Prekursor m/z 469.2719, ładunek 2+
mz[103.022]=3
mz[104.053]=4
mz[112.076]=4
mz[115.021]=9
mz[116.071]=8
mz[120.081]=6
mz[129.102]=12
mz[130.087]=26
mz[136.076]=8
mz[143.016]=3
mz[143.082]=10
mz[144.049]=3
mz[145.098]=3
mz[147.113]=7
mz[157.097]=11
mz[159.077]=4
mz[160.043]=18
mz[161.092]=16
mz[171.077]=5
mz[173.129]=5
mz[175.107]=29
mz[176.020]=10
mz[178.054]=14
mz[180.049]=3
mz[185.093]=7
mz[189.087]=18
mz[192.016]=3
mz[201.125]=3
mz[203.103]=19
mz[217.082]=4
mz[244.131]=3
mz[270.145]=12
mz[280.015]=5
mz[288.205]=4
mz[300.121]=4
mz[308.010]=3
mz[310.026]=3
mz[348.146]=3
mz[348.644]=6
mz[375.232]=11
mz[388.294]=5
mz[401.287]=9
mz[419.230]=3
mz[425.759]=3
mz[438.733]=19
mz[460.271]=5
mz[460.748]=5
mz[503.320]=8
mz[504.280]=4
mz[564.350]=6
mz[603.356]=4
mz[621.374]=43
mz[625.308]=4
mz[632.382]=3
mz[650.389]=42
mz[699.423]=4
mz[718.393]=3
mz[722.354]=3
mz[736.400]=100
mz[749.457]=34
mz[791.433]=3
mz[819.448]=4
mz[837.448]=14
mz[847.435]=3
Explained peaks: 120.081 is imm(F) | 129.102 is y1-H2O | 130.087 is y1-NH3 | 147.113 is y1 | 161.092 is a2 | 171.077 is b2-H2O | 189.087 is b2 | 270.145 is b3-H2O | 375.232 is y6²⁺ | 388.294 is y3 | 425.759 is y7²⁺ | 460.271 is precursor-H2O²⁺ | 503.320 is y4 | 504.280 is internal-FDKL | 632.382 is y5-H2O | 650.389 is y5 | 749.457 is y6 | 791.433 is b7
Candidate: STVFDKLK
Estimated confidence: 99%
PTMs: none; Theoretical neutral mass: 936.5280 Da; Matched intensity: 34%; Bonds covered: 6 of 7; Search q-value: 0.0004; Source protein: Albumin (ALB, P02769); Protein positions: 394-401; Organism: Bos taurus; Observed mass: 936.529 Da; Cleavage: one end was not made by the enzyme

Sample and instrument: The sample is from Homo sapiens. Sample details: genotype: wild type. Enzymatic digestion was performed using trypsin. Source instrument: Orbitrap Exploris 480.